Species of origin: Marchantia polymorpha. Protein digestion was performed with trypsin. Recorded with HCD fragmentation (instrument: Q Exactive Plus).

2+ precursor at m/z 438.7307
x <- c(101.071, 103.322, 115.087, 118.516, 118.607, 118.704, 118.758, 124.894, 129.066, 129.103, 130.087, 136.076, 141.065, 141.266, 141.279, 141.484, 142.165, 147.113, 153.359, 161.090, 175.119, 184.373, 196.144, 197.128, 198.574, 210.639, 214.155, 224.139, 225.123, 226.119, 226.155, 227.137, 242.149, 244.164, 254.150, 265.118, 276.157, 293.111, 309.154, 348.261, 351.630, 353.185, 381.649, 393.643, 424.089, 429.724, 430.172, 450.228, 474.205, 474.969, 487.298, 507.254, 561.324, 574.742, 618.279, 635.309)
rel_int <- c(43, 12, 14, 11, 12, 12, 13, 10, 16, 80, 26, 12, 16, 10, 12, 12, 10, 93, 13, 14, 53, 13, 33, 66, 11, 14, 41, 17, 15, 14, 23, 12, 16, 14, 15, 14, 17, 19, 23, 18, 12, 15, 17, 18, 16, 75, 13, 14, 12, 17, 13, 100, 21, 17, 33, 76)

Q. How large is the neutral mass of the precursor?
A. (m/z − 1.00728) × 2 = 875.447 Da.

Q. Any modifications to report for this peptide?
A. No modifications to list.

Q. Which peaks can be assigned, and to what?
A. 175.119 y(1), 450.228 y(4), 507.254 y(5), 635.309 y(6), 242.149 b(2), 618.279 y(6)-NH3, 309.154 y(6)-H2O++, 224.139 b(2)-H2O, 225.123 b(2)-NH3, 353.185 b(3)-NH3, 101.071 a(1), 214.155 a(2), 429.724 precursor-H2O++

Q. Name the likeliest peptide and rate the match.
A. QLQGSSTR
Assignment confidence: 95%
Also possible: none in contention

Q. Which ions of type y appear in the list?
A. y1, y4, y5 and y6.